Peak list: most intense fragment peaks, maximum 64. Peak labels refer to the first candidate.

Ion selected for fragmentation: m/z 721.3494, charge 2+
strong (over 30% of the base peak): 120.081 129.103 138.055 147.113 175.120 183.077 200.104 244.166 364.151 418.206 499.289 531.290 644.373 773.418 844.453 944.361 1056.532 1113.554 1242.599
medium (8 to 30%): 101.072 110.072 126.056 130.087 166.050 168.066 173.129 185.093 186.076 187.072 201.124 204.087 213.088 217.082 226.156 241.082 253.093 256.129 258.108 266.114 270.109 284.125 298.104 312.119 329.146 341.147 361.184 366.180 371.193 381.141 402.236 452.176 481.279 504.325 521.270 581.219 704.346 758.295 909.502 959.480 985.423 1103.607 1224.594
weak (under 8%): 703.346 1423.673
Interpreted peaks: b2 200.10 | y11 1113.55 | b2-17 183.08 | y4 418.21 | y10 1056.53 | y1 175.12 | y5 531.29 | y8 844.45 | y6 644.37 | y7 773.42 | y12 1242.60 | int(EG) 187.07 | y9 959.48 | y12-18 1224.59 | b3 329.15 | int(PD) 213.09 | int(QE) 258.11 | int(GPD) 270.11 | int(EGP) 284.13 | b3-17 312.12 | b6-17 581.22 | immonium Q 101.07 | int(GPDA) 341.15 | int(EGP-18) 266.11 | y3 361.18 | int(PD-28) 185.09
Interpretation: AQEGPDAEIIGGER - very strong
Chemical formula: C59H96N18O24
Intensity explained: 49%
Source protein: Nucleolar pre-ribosomal-associated protein 1 (URB1, O60287)
Residues: 622-635
Observed mass: 1440.684 Da
Order not shown by the fragments: A1-Q2, G12-E13

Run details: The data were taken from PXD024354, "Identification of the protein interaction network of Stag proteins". Taxonomy: Homo sapiens. Sample conditions: strain: HCT116 RAD21-mAID-mClover OsTIR1; material: chromatin-bound protein immunoprecipitate. Protease used: trypsin. Measurements were performed with Q Exactive as the instrument. Charge deconvolution was applied to those fragments whose charge was readable.